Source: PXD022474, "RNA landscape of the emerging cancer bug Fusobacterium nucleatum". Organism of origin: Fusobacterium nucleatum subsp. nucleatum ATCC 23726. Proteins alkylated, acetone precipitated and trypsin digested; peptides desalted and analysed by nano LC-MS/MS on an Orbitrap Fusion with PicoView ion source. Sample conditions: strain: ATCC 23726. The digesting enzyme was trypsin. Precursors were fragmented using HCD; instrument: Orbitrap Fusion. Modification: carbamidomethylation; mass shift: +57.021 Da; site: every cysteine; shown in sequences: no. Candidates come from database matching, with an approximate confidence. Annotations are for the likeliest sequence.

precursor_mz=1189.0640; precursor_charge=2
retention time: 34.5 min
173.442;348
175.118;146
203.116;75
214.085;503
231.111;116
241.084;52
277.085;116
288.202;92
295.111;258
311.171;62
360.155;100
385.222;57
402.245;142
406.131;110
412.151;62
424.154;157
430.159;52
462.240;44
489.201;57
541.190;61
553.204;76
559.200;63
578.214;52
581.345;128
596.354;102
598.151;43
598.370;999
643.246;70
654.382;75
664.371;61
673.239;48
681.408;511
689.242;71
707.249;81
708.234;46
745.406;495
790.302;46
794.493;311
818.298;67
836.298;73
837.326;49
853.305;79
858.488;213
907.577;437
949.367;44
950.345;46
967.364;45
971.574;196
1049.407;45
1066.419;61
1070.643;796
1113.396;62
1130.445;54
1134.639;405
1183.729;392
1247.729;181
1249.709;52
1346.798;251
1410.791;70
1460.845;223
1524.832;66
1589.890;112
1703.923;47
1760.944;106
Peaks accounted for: 175.118 y1, 288.202 y2, 402.245 y3, 598.370 y5, 745.406 y6, 858.488 y7, 971.574 y8, 1134.639 y9, 1247.729 y10, 1410.791 y11, 1524.832 y12, 295.111 b2, 424.154 b3, 553.204 b4, 853.305 b7, 967.364 b8, 385.222 y3-NH3, 581.345 y5-NH3, 681.408 y6-CH4SO, 794.493 y7-CH4SO, 907.577 y8-CH4SO, 1070.643 y9-CH4SO, 1183.729 y10-CH4SO, 1703.923 y14-CH4SO, 1760.944 y15-CH4SO, 360.155 b3-CH4SO, 489.201 b4-CH4SO, 1066.419 b9-CH4SO, 1113.396 b9-NH3, 311.171 internal PVN, 406.131 internal M[Oxidation]EE, 430.159 internal EEGN
ID: FM[Oxidation]EEGNENYIYLIM[Oxidation]PVNIR
Certainty: 0.99
Other possibilities: none
PTMs: oxidation on M2 and oxidation on M14; Calculated monoisotopic mass: 2376.1130 Da; Error: +0.2 ppm; Source protein: DNA polymerase III, beta subunit (dnaN, D5RAM5); Residues: 345-363; Residues the ladder does not order: F1-M2, G5-E7, P15-V16